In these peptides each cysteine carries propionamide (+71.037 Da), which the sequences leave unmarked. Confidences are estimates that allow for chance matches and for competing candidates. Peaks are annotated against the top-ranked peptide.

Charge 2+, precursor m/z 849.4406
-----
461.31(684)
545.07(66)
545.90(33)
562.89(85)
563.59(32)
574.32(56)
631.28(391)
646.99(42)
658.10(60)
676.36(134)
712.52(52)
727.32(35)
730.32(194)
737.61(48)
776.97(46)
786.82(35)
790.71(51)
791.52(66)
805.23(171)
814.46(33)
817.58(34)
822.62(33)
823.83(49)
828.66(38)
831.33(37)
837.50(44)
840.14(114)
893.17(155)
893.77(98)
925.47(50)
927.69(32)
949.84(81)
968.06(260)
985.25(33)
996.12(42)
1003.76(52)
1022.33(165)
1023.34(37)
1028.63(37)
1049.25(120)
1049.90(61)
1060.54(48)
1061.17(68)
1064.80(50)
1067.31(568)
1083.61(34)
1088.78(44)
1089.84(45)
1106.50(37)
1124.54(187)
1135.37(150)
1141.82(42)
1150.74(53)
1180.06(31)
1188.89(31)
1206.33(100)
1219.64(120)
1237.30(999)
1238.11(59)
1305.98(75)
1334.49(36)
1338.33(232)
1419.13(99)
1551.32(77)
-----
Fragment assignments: 461.31 -> y4+, 574.32 -> y5+ +I, 631.28 -> y6+ +G, 730.32 -> y7+ +V, 893.17 -> y8+ +Y, 1022.33 -> y9+ +E, 1135.37 -> y10+ +L, 1206.33 -> y11+ +A, 1334.49 -> y12+ +Q, 562.89 -> b5+, 676.36 -> b6+ +L, 805.23 -> b7+ +E, 968.06 -> b8+ +Y, 1067.31 -> b9+ +V, 1124.54 -> b10+ +G, 1237.30 -> b11+ +I, 1338.33 -> b12+ +T, 545.07 -> b5-H2O+, 658.10 -> b6-H2O+, 1049.25 -> b9-H2O+, 840.14 -> parent-H2O++, 1023.34 -> y9+ iso1, 1238.11 -> b11+ iso1
Best candidate: SFEQALEYVGITVNK (prob. 99%)
Elemental formula: C77H120N18O25
Monoisotopic mass: 1696.8672 Da
Protein: 2-methylserine hydroxymethyltransferase (mshmt, A0A4P9CBU7)
Protein's organism: Eubacterium maltosivorans
Observed mass: 1696.867 Da

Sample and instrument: Taxonomy: Eubacterium maltosivorans. The sample: material: cells; time: late exponential phase. Digest: trypsin. Precursors were fragmented using CID; instrument: LTQ Orbitrap. The fragment scans are low resolution (about ±0.5 m/z).